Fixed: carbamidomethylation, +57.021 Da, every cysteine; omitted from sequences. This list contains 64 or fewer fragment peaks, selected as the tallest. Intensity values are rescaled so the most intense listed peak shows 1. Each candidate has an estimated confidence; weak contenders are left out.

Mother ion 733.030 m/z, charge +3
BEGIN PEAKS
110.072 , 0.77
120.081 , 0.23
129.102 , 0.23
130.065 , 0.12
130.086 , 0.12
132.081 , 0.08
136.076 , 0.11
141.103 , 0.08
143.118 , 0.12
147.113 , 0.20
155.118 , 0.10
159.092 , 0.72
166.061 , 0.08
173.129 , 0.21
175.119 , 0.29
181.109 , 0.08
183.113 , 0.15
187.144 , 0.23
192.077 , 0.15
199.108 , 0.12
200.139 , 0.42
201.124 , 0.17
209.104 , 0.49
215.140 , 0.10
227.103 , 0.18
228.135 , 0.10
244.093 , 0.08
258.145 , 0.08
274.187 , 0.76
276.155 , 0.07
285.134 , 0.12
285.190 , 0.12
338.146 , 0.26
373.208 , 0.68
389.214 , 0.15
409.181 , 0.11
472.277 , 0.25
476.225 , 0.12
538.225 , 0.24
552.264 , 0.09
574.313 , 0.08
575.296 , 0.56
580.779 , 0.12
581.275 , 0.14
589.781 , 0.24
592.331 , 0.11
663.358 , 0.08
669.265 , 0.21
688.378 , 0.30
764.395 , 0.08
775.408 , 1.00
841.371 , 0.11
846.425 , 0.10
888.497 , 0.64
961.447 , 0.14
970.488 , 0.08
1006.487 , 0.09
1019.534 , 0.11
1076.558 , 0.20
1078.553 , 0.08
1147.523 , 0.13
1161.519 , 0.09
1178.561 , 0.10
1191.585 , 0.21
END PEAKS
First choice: QQHVVATGGQDGMLSIWDVR
Estimated probability: 99%
PTMs: none; Elemental formula: C94H149N29O30S; Calculated monoisotopic mass: 2196.0746 Da; From protein: Nucleoporin Nup43 (NUP43, Q8NFH3); Residues: 229-248; Precursor neutral mass: 2196.068 Da; Order not shown by the fragments: Q1-A6, T7-Q10
Fragment ions:
BEGIN PEAKS
110.072 , 0.77 (Imm-H)
120.081 , 0.23 (unassigned)
129.102 , 0.23 (unassigned)
130.065 , 0.12 (unassigned)
130.086 , 0.12 (unassigned)
132.081 , 0.08 (unassigned)
136.076 , 0.11 (unassigned)
141.103 , 0.08 (unassigned)
143.118 , 0.12 (unassigned)
147.113 , 0.20 (unassigned)
155.118 , 0.10 (unassigned)
159.092 , 0.72 (Imm-W)
166.061 , 0.08 (unassigned)
173.129 , 0.21 (int LS-CO)
175.119 , 0.29 (y1)
181.109 , 0.08 (unassigned)
183.113 , 0.15 (int LS-H2O)
187.144 , 0.23 (unassigned)
192.077 , 0.15 (unassigned)
199.108 , 0.12 (unassigned)
200.139 , 0.42 (unassigned)
201.124 , 0.17 (int LS)
209.104 , 0.49 (unassigned)
215.140 , 0.10 (unassigned)
227.103 , 0.18 (unassigned)
228.135 , 0.10 (unassigned)
244.093 , 0.08 (int QD)
258.145 , 0.08 (unassigned)
274.187 , 0.76 (y2)
276.155 , 0.07 (unassigned)
285.134 , 0.12 (unassigned)
285.190 , 0.12 (unassigned)
338.146 , 0.26 (unassigned)
373.208 , 0.68 (unassigned)
389.214 , 0.15 (y3)
409.181 , 0.11 (unassigned)
472.277 , 0.25 (unassigned)
476.225 , 0.12 (b4-NH3)
538.225 , 0.24 (unassigned)
552.264 , 0.09 (b11-H2O++)
574.313 , 0.08 (b5-H2O)
575.296 , 0.56 (y4)
580.779 , 0.12 (b12-H2O++)
581.275 , 0.14 (b12-H2O++ isotope)
589.781 , 0.24 (b12++)
592.331 , 0.11 (unassigned)
663.358 , 0.08 (b6)
669.265 , 0.21 (unassigned)
688.378 , 0.30 (y5)
764.395 , 0.08 (unassigned)
775.408 , 1.00 (y6)
841.371 , 0.11 (unassigned)
846.425 , 0.10 (unassigned)
888.497 , 0.64 (y7)
961.447 , 0.14 (unassigned)
970.488 , 0.08 (unassigned)
1006.487 , 0.09 (unassigned)
1019.534 , 0.11 (y8)
1076.558 , 0.20 (y9)
1078.553 , 0.08 (unassigned)
1147.523 , 0.13 (unassigned)
1161.519 , 0.09 (b12-NH3)
1178.561 , 0.10 (b12)
1191.585 , 0.21 (y10)
END PEAKS

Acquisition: Taxonomy: Homo sapiens. Frag. method: HCD.